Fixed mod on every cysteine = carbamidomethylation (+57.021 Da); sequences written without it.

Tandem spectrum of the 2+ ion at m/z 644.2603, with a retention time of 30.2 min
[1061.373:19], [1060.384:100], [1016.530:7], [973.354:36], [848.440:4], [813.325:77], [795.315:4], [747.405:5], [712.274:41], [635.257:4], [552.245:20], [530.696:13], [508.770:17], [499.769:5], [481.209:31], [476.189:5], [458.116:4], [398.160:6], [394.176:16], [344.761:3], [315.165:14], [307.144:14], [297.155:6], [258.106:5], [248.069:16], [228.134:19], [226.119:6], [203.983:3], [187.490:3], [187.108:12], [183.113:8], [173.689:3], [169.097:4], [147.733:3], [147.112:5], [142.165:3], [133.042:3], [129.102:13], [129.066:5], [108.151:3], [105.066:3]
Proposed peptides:
1) AGVSCTCASSCK [0.99]
Chemical formula: C47H82N16O20S3
Mass error: +0.5 ppm
Intensity explained: 81%
Fragment ions: 147.112 = y1; 307.144 = y2; 394.176 = y3; 481.209 = y4; 552.245 = y5; 712.274 = y6; 813.325 = y7; 973.354 = y8; 1060.384 = y9; 530.696 = y9²⁺; 129.066 = b2; 228.134 = b3; 315.165 = b4; 129.102 = y1-H2O; 795.315 = y7-H2O; 398.160 = y7-H2O²⁺; 297.155 = b4-H2O; 635.257 = precursor-H2O²⁺; 169.097 = internal VS-H2O; 187.108 = internal VS; 248.069 = internal SC; 133.042 = Imm-C(cam)

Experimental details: Taxon: Homo sapiens. Recorded for this sample: material: colorectal tissue, microdissected cells (FFPE); clinical group: normal mucosa. Fragmentation type: HCD.